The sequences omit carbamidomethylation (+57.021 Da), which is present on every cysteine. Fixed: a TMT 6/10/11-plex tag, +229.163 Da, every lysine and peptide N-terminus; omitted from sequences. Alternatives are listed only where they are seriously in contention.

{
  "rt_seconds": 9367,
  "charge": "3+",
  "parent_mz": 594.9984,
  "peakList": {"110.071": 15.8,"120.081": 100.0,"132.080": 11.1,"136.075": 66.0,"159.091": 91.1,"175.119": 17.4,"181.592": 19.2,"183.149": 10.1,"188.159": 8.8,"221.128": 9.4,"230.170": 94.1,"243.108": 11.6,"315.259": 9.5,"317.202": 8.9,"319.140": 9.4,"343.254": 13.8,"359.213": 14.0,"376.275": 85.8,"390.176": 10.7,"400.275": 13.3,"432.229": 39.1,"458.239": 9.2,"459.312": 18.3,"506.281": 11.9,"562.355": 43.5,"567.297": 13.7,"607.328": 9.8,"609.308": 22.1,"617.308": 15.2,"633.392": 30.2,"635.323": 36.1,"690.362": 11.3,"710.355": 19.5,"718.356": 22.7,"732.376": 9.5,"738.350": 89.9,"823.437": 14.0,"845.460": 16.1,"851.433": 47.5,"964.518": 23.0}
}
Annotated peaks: y1 +K at 376.275 | y2 +W at 562.355 | y3 +A at 633.392 | b1 +S at 317.202 | b3 +YE at 609.308 | b4 +E at 738.350 | b5 +L at 851.433 | b6 +L at 964.518 | a4 at 710.355 | a5 at 823.437 | immonium Y at 136.075 | immonium W at 159.091 | intact tag at 230.170
Match: SYEELLWAWK
Certainty: firm, 99%
Modifications: only the fixed ones; Molecular formula: C81[13C]8H129N15[15N]2O21; Calculated mass: 1781.9758 Da; Mass error: -1.4 ppm; Bond coverage: 8 of 9; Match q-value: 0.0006; Order taken from the database: Y2-E3

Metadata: Origin (species): Sus scrofa domesticus. The study compares lung proteomes of control pigs and pigs that breathed hydrogen sulfide, using this as a test case for MS2, SPS-MS3 and real-time-search MS3 acquisition of TMT-labelled peptides. All conditions are pooled in one TMT 11-plex, so each run holds a mix of control and H2S samples and differs only in acquisition method. Conditions of this sample: material: lung tissue; tmt mix: control and hydrogen sulfide inhalation lung samples; fraction: fraction 4. Proteolysis was carried out with trypsin. Instrument: Orbitrap Fusion Lumos, HCD.